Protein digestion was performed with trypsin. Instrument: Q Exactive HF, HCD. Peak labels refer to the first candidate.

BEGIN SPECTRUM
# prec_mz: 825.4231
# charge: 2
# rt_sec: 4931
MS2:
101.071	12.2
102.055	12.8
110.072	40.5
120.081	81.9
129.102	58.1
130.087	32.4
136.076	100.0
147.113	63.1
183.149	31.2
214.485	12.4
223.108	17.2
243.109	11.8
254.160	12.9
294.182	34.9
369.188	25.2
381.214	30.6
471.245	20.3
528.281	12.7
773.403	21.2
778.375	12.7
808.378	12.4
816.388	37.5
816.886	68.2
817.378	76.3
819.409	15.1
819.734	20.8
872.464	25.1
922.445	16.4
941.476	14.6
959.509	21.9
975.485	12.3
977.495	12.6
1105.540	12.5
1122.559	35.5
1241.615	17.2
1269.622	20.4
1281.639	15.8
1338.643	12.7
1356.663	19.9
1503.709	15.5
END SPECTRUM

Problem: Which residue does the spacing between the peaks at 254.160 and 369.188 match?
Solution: The residue matching the gap of 115.028 is aspartate (D), residue mass 115.027.

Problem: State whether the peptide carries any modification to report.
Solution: Negative.

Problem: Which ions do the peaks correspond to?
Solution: 136.076 (immonium Y) | 120.081 (immonium F) | 147.113 (y1) | 129.102 (y1-H2O) | 1122.559 (b9) | 294.182 (y2) | 130.087 (y1-NH3) | 381.214 (y3) | 369.188 (b3) | 872.464 (b7) | 959.509 (b8) | 773.403 (b6) | 1269.622 (b10) | 471.245 (b8-H2O^2) | 1356.663 (b11) | 1281.639 (y10) | 1503.709 (b12) | 941.476 (b8-H2O) | 254.160 (b2) | 778.375 (y6) | 1338.643 (b11-H2O) | 528.281 (y4) | 1105.540 (b9-NH3) | 101.071 (immonium Q)

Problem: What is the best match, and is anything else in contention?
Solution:
  RPDIYQVSYFSFK [99%]

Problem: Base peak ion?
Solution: m/z 136.076 is assigned as immonium Y, that is, the immonium ion of tyrosine.

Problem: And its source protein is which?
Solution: AP2-associated protein kinase 1 (Aak1, Q3UHJ0), residues 301 to 313.

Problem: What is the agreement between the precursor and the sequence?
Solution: Compared with the calculated m/z (825.4197), the error amounts to +4.1 ppm.

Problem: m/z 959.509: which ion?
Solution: Ion b8 is the peak at m/z 959.509: the first 8 residues (RPDIYQVS), charge 1+.